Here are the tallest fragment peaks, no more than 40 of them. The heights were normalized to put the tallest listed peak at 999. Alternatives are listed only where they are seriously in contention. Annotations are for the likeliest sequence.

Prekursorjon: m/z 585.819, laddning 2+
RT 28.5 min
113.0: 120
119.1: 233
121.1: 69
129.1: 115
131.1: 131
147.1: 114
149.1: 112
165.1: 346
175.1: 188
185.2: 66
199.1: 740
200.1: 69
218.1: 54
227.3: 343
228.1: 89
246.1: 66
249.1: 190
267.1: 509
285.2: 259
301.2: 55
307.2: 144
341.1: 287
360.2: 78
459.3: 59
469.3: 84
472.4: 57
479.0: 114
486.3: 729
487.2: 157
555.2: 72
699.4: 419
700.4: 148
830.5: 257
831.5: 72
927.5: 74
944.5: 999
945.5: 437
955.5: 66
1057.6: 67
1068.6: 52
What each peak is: 175.1 (y(1)), 486.3 (y(4)), 699.4 (y(6)), 830.5 (y(7)), 944.5 (y(8)), 1057.6 (y(9)), 227.3 (b(2)), 341.1 (b(3)), 472.4 (b(4)), 469.3 (y(4)-NH3), 927.5 (y(8)-NH3), 199.1 (a(2)), 487.2 (y(4) isotope), 700.4 (y(6) isotope), 831.5 (y(7) isotope), 945.5 (y(8) isotope)
ID: IINMNVPVDR (confident)
Chemical formula: C50H87N15O15S
Share of listed intensity explained: 61%
Backbone bonds with an ion: 6 of 9
Observed mass: 1169.623 Da
Residues whose order the peaks leave open: N5-V6, P7-D9

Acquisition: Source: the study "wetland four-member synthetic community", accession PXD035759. Sample conditions: organism: Ruminiclostridium cellulolyticum + Desulfovibrio vulgaris + Methanospirillum hungatei + Methanosaeta concilii; strain: H10 + Hildenborough + JF-1 + GP6; material: cells (quad-culture cell pellet); medium: modified VM medium with 10 g/L cellulose. Digestion of the proteins employed trypsin. The instrument in this experiment was LTQ Orbitrap Elite; ions were fragmented by HCD. Fragments were measured at unit resolution, so match them within 0.5 m/z.